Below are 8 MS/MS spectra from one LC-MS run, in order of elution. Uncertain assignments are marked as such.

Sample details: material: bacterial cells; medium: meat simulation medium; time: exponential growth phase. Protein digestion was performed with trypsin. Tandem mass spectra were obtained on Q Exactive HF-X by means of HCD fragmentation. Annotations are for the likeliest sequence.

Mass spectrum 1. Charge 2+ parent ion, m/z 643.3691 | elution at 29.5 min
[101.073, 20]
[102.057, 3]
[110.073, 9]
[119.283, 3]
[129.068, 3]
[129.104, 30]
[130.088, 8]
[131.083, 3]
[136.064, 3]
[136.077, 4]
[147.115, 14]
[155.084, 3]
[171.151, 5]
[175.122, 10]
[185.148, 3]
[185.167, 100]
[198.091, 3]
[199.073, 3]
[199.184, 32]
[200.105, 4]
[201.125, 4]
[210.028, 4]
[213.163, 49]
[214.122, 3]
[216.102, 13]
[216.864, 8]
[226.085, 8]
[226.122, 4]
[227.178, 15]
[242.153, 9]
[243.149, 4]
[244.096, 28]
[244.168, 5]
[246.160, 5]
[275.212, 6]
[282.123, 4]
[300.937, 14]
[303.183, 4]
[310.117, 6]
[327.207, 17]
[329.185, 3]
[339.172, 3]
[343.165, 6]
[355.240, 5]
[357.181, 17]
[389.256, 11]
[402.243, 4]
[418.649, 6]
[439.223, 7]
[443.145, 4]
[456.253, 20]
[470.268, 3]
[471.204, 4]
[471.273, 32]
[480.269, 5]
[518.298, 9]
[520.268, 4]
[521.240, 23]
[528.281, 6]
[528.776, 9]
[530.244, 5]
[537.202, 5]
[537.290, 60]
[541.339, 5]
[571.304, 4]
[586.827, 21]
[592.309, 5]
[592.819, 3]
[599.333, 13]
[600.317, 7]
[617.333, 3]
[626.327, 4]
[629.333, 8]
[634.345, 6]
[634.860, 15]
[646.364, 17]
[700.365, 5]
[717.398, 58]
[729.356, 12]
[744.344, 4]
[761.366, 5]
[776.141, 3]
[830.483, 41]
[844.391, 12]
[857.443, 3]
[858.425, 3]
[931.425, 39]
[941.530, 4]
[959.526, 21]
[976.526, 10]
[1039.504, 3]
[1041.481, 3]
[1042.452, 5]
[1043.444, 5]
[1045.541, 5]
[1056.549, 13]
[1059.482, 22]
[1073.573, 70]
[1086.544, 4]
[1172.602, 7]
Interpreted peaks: y1 at 147.12 | y2 at 275.21 | y3 at 389.26 | y4 at 518.30 | y5 at 646.36 | y6 at 717.40 | y7 at 830.48 | y8 at 959.53 | y8^2 at 480.27 | y9 at 1073.57 | y9^2 at 537.29 | y10^2 at 586.83 | b2 at 213.16 | b3 at 327.21 | b4 at 456.25 | y1-18 at 129.10 | y1-17 at 130.09 | y5-17 at 629.33 | y9-17 at 1056.55 | y9-18^2 at 528.28 | y9-17^2 at 528.78 | b4-17 at 439.22 | a2 at 185.17 | prec-17^2 at 634.86 | internal AQ at 200.11 | internal VN at 214.12 | internal NE-28 at 216.10 | internal NE-18 at 226.09 | internal NK at 243.15 | internal NE at 244.10 | internal NEL-18 at 339.17 | internal VNE at 343.17 | internal NEL at 357.18 | imm Q at 101.07 | imm E at 102.06
Match: LVNELAQENKK - 0.99
Modifications: none; Precursor mass error: +15.5 ppm; Backbone bonds with an ion: 10 of 10; Protein: UTP--glucose-1-phosphate uridylyltransferase (galU, A0A1D2LPG8); Observed mass: 1284.724 Da; Residues the ladder does not order: none

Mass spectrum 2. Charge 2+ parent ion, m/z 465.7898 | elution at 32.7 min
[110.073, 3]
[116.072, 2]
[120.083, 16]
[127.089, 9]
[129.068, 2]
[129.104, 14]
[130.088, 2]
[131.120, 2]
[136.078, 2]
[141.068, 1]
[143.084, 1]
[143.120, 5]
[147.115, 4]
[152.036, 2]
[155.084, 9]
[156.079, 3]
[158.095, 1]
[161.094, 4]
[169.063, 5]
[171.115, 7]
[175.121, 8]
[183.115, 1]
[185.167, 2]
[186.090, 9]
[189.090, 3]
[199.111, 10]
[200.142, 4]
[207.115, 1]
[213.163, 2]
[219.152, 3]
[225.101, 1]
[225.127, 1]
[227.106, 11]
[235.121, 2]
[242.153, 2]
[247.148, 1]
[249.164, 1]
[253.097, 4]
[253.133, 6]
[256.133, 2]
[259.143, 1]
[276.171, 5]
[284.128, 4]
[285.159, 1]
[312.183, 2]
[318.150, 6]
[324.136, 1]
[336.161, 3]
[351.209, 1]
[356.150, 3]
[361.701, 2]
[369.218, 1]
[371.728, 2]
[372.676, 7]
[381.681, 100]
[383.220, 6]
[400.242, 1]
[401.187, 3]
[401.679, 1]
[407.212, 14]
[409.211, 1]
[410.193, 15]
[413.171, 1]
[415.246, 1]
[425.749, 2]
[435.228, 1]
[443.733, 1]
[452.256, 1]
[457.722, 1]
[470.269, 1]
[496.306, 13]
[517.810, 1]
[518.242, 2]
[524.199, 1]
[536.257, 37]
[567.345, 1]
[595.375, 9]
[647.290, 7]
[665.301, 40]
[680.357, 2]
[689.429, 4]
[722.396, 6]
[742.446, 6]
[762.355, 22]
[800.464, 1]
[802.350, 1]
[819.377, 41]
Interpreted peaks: y1 at 147.12 | y7 at 689.43 | b2 at 242.15 | y1-17 at 130.09 | y8-17 at 800.46 | y8-18^2 at 400.24 | b2-17 at 225.13
Match: IQTATGIVK - 0.30
Observed mass: 929.565 Da

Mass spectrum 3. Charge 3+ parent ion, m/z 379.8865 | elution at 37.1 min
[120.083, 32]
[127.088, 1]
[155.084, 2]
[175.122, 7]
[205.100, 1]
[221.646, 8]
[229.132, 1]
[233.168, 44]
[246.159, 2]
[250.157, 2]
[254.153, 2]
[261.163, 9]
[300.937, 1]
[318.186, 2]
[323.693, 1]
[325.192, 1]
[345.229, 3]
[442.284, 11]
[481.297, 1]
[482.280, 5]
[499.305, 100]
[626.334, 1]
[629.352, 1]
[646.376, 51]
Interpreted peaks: y6 at 626.33 | b6^2 at 325.19
Match: IADVIHEVGGK - 0.60
Observed mass: 1136.638 Da

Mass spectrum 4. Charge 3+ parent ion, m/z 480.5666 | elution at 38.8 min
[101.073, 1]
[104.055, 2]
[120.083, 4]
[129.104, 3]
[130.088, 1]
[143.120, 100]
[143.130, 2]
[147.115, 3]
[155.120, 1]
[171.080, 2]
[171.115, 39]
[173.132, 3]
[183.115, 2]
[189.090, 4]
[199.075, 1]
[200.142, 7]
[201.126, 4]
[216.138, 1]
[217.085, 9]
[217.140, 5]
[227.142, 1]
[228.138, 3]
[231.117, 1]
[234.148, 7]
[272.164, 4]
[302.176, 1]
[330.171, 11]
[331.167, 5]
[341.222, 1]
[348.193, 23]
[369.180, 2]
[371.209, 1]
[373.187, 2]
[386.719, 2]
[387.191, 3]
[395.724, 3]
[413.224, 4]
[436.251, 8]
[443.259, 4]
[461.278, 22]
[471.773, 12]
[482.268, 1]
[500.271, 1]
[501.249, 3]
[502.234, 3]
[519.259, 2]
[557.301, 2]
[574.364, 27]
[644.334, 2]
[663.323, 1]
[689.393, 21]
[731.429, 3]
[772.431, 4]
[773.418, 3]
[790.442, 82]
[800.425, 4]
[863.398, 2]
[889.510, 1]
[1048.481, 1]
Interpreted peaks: y1 at 147.12 | y2 at 234.15 | y3 at 371.21 | y5 at 663.32 | y7 at 863.40 | y9 at 1048.48 | y1-18 at 129.10 | y1-17 at 130.09 | y2-18 at 216.14 | a2 at 217.14 | imm Q at 101.07 | imm M at 104.06 | imm F at 120.08
Match: MLFGQAEYEHSK - 0.90
Modifications: none; Precursor mass error: +15.9 ppm; Backbone bonds with an ion: 6 of 11; Protein: Glycine--tRNA ligase alpha subunit (glyQ, A0A1D2K7X4); Observed mass: 1438.678 Da; Residues the ladder does not order: M1-F3, G4-Q5, A6-E7, Y8-E9
Probably mixed in: AVTDIINSK (2+), giving b2 at 171.12 | b3 at 272.16 | y3 at 348.19 | b4 at 387.19 | y4 at 461.28 | y5 at 574.36 | y6 at 689.39 | y7 at 790.44 | y8 at 889.51

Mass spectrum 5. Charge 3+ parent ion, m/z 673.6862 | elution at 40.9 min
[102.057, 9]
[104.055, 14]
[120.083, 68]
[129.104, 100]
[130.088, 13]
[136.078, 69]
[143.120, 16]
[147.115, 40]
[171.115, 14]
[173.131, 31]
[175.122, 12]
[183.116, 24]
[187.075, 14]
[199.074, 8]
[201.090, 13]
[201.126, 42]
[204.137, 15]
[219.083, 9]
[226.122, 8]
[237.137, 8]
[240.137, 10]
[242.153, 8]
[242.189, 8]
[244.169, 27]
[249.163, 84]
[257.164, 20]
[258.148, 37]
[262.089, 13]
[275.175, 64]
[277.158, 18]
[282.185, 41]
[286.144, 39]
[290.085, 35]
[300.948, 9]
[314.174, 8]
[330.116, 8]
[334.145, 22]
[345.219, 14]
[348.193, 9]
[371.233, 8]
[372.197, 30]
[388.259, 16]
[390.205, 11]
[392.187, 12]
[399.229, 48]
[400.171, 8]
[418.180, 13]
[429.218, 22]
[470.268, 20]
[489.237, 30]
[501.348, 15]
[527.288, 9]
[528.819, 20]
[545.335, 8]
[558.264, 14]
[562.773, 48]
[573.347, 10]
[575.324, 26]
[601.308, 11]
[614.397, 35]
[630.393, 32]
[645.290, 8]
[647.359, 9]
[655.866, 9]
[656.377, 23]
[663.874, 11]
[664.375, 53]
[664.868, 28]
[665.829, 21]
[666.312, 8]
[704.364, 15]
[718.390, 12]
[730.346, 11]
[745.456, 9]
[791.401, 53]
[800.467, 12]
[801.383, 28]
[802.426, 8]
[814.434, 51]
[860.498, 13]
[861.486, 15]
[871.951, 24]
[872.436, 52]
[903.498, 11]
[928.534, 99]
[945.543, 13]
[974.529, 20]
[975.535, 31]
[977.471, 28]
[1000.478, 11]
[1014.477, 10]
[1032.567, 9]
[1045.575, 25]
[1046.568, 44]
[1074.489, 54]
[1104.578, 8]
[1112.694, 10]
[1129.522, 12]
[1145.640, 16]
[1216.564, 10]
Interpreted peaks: y1 at 147.12 | y5 at 614.40 | y7 at 800.47 | y14^2 at 814.43 | y15^2 at 871.95 | b2 at 277.16 | b3 at 392.19 | b4 at 489.24 | y1-18 at 129.10 | y1-17 at 130.09 | y2-18 at 242.19 | a2 at 249.16 | imm E at 102.06 | imm M at 104.06 | imm Y at 136.08
Match: YIDPDNKEMLADPEKLK - 0.90
Modifications: none; Precursor mass error: +16.7 ppm; Backbone bonds with an ion: 6 of 16; Protein: Leucine--tRNA ligase (leuS, A0A2X0SDT2); Observed mass: 2018.037 Da; Residues the ladder does not order: Y1-I2, D5-L10, A11-D12, P13-L16
Probably mixed in: VTVANNTVSLTPK (2+), giving b2 at 201.13 | y2 at 244.17 | y3 at 345.22 | b4 at 371.23 | y5 at 545.34 | y7 at 745.46

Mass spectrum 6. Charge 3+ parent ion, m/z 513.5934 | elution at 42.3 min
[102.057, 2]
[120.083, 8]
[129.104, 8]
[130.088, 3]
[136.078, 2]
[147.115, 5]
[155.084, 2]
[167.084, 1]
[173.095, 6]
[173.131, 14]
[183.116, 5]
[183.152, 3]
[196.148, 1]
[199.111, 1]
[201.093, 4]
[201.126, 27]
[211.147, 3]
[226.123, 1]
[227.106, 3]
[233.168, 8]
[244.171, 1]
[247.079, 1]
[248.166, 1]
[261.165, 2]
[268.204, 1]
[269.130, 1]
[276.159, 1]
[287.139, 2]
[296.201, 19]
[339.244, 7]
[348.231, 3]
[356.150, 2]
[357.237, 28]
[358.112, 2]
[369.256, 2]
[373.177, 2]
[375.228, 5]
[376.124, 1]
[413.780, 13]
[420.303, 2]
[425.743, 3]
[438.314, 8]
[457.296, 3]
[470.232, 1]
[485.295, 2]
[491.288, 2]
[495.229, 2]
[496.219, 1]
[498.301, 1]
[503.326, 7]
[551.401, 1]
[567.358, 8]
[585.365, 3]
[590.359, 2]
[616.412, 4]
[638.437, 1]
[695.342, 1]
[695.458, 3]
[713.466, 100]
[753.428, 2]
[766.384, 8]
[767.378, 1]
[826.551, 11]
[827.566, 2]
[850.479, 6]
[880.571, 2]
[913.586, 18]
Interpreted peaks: y1 at 147.12 | y2 at 248.17 | y4 at 491.29 | y5 at 590.36 | y6 at 753.43 | y7 at 850.48 | y7^2 at 425.74 | b2 at 201.09 | y1-18 at 129.10 | y1-17 at 130.09 | a2 at 173.10 | imm E at 102.06 | imm Y at 136.08
Match: AEEMDLPYVDKTK - 0.90
Modifications: none; Precursor mass error: +16.2 ppm; Backbone bonds with an ion: 7 of 12; Protein: Fe-S cluster assembly protein SufD (sufD, A0A1D2LDN5); Observed mass: 1537.758 Da; Residues the ladder does not order: A1-E2, E3-L6, D10-K11
Probably mixed in: ISIPIKVEK (2+), giving b2 at 201.13 | y2 at 276.16 | y3 at 375.23 | y4 at 503.33 | y5 at 616.41 | y6 at 713.47 | y7 at 826.55 | y8 at 913.59

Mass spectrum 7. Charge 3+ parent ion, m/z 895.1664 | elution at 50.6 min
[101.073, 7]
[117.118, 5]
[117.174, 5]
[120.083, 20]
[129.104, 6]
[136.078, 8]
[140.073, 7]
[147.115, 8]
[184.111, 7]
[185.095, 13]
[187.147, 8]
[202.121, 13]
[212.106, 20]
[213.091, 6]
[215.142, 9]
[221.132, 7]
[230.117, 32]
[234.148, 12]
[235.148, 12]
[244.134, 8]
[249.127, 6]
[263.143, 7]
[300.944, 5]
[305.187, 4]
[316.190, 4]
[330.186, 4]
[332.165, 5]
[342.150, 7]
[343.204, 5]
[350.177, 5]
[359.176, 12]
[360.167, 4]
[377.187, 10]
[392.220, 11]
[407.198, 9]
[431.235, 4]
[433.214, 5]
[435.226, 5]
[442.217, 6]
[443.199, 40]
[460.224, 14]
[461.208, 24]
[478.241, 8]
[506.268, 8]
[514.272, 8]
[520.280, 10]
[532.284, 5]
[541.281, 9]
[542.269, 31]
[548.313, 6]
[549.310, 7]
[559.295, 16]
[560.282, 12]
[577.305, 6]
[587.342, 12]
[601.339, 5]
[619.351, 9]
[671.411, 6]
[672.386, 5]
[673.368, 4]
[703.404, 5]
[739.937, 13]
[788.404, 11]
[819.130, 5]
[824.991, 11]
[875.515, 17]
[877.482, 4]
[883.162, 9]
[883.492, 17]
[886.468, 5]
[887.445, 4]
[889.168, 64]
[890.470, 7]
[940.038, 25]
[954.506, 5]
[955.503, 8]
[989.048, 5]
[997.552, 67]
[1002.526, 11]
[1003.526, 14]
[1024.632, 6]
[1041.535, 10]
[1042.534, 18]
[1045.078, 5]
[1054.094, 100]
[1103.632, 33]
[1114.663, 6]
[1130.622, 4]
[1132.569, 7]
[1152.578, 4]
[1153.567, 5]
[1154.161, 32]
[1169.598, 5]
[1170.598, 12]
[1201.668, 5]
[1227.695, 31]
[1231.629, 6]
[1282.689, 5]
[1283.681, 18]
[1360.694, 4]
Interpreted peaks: y1 at 147.12 | y2 at 234.15 | y3 at 305.19 | y4 at 392.22 | y5 at 520.28 | y6 at 619.35 | y11 at 1114.66 | y13^2 at 671.41 | y14^2 at 739.94 | y16^2 at 824.99 | y17^2 at 875.52 | y18^2 at 940.04 | y19^2 at 997.55 | y20^2 at 1054.09 | y21^2 at 1103.63 | y22^2 at 1154.16 | y23^2 at 1227.70 | b2 at 230.12 | b3 at 377.19 | b4 at 478.24 | b5 at 577.31 | y1-18 at 129.10 | y6-18 at 601.34 | b2-18 at 212.11 | b2-17 at 213.09 | b3-18 at 359.18 | b4-18 at 460.22 | b4-17 at 461.21 | b5-18 at 559.30 | b5-17 at 560.28 | b6-18 at 672.39 | b6-17 at 673.37 | a1 at 101.07 | a2 at 202.12 | a5 at 549.31 | prec-18^3 at 889.17 | internal TL-28 at 187.15 | internal TL at 215.14 | internal TF-28 at 221.13 | internal TF at 249.13 | imm F at 120.08
Match: QTFTVIDETGIHARPATLLVQSASK - 0.99
Modifications: none; Precursor mass error: +16.1 ppm; Backbone bonds with an ion: 17 of 24; Protein: Phosphocarrier protein HPr (ptsH, A0A1D2KKG1); Observed mass: 2682.477 Da; Residues the ladder does not order: Q1-T2, G10-I11, A13-R14, P15-L19
Probably mixed in: VYSGVLQSGSYVLNSSK (2+), giving b2 at 263.14 | b3 at 350.18 | b4 at 407.20 | y4 at 435.23 | b5 at 506.27 | y5 at 548.31 | y9 at 954.51 | y10 at 1041.54 | y11 at 1169.60 | y12 at 1282.69

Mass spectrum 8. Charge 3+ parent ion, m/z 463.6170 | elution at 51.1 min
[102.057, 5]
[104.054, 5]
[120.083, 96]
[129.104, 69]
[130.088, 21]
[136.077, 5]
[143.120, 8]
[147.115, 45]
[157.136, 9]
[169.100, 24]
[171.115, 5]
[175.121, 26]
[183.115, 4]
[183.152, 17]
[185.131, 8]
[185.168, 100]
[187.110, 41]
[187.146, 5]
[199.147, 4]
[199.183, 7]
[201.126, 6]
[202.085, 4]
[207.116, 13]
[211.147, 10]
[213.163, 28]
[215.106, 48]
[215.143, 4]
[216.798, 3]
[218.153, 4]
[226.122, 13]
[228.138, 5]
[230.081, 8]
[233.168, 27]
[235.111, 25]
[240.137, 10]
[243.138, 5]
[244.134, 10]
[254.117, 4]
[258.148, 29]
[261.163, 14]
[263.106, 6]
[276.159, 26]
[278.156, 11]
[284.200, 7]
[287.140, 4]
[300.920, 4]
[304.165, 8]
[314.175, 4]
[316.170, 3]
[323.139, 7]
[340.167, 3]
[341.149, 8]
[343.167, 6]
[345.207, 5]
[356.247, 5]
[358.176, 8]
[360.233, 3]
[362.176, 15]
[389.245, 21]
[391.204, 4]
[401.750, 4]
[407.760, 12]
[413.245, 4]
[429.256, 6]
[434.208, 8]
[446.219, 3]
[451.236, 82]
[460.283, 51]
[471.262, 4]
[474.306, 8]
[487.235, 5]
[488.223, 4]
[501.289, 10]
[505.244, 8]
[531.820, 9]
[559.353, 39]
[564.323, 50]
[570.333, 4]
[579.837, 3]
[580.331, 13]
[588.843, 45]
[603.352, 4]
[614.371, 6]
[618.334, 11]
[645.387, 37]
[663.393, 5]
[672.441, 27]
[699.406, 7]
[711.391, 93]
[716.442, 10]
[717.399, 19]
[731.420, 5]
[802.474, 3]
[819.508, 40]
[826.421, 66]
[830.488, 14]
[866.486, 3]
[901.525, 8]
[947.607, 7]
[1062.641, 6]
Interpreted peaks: y1 at 147.12 | y2 at 276.16 | y3 at 389.25 | y4 at 460.28 | y5 at 559.35 | y6 at 672.44 | y7 at 819.51 | y8 at 947.61 | y8^2 at 474.31 | y9 at 1062.64 | y9^2 at 531.82 | y10^2 at 588.84 | y11^2 at 645.39 | b2 at 213.16 | b5 at 570.33 | b6 at 717.40 | b7 at 830.49 | y1-18 at 129.10 | y1-17 at 130.09 | y2-18 at 258.15 | y10-18^2 at 579.84 | y10-17^2 at 580.33 | a2 at 185.17 | internal VA-28 at 143.12 | internal AL-28 at 157.14 | internal VA at 171.12 | internal AL at 185.13 | internal ND-28 at 202.09 | internal LE-28 at 215.14 | internal LN at 228.14 | internal ND at 230.08 | internal FL-28 at 233.17 | internal LE at 243.14 | internal DK at 244.13 | internal FL at 261.16 | internal LVA at 284.20 | internal ALE at 314.18 | internal LND at 343.17 | internal NDK at 358.18 | internal FLV at 360.23 | internal DKF at 391.20 | internal VALE at 413.25 | internal LNDK at 471.26 | internal NDKF at 505.24 | imm E at 102.06 | imm F at 120.08
Match: VLNDKFLVALEK - 0.99
Modifications: none; Precursor mass error: +15.6 ppm; Backbone bonds with an ion: 11 of 11; Protein: Global transcriptional regulator CodY (codY, A0A1D2KW56); Observed mass: 1387.829 Da; Residues the ladder does not order: none
Probably mixed in: VDFIFER (2+), giving y1 at 175.12 | b2 at 215.11 | y2 at 304.17 | b3 at 362.18 | y3 at 451.24 | y4 at 564.32 | y5 at 711.39 | y6 at 826.42